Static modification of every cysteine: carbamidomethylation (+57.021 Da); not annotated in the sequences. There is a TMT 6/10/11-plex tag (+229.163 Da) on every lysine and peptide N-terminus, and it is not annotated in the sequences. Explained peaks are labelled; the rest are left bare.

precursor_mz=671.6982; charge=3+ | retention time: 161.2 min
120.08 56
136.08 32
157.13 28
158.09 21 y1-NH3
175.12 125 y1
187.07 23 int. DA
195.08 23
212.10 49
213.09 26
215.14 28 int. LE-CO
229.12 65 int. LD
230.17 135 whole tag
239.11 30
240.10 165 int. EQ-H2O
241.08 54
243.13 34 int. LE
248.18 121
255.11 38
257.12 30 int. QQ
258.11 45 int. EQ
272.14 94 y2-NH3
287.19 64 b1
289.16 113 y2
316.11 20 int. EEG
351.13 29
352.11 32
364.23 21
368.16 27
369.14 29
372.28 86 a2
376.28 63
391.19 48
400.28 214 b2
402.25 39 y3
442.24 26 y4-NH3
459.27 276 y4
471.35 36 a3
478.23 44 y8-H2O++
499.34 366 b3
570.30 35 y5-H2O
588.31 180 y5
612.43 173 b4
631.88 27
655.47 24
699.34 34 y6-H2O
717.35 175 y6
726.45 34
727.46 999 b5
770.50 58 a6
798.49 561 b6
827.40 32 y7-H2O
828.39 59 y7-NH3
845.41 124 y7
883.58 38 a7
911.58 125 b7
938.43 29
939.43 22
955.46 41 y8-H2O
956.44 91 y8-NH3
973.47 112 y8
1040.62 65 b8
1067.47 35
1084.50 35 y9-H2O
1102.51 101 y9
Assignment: GIVLDALEQQEEGINR - 99%
Mods: only the fixed ones | Molecular formula: C83[13C]4H146N23[15N]O30 | Intensity explained: 85% | Backbone bonds with an ion: 15 of 15 | Protein: PRA1 family protein 3 (ARL6IP5, O75915) | Taxon: Homo sapiens | Observed mass: 2012.073 Da | Specificity: one end was not made by the enzyme | Residues whose order the peaks leave open: none

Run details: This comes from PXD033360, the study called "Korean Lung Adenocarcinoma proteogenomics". Source organism: Homo sapiens. Conditions of this sample: material: lung tissue; clinical group: never-smoker lung adenocarcinoma without EGFR or ALK alteration; extract: tryptic peptides, high-pH reversed-phase fraction, global proteome; fraction: 7. The peptides result from digestion with trypsin. Precursors were fragmented using HCD; instrument: Q Exactive.